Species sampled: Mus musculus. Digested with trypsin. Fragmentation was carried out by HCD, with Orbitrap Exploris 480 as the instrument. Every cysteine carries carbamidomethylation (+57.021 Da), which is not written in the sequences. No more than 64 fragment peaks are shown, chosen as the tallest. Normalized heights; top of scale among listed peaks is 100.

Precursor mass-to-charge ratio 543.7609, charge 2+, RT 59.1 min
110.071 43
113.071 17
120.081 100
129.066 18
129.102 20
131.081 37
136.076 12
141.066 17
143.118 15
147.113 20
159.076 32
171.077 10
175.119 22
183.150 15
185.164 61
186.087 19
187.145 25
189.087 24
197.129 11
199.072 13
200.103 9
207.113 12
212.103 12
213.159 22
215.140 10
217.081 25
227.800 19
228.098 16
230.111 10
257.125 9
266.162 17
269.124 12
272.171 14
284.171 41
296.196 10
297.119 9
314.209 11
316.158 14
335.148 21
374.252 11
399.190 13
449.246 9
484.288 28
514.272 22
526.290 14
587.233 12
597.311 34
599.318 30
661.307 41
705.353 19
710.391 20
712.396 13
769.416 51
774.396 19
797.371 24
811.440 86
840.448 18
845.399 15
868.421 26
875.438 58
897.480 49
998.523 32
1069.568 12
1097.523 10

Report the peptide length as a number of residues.
Length: 9 residues.

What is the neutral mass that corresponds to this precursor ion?
1085.507 Da; that is (m/z − 1.00728) times 2.

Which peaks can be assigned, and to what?
y1 +R = 175.119 | y2 +C = 335.148 | y4 +HD = 587.233 | y6 +PL = 797.371 | y6 2+ = 399.190 | imm. H = 110.071 | imm. F = 120.081

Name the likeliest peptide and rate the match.
AAFPLHDCR (95%)
Probably mixed in: VITIM(+15.99)QNPR/2 at m/z 544.30, with b2 = 213.159 | y2 = 272.171 | b3 = 314.209 | y4 = 514.272 | y5 = 661.307 | y6 = 774.396 | y7 = 875.438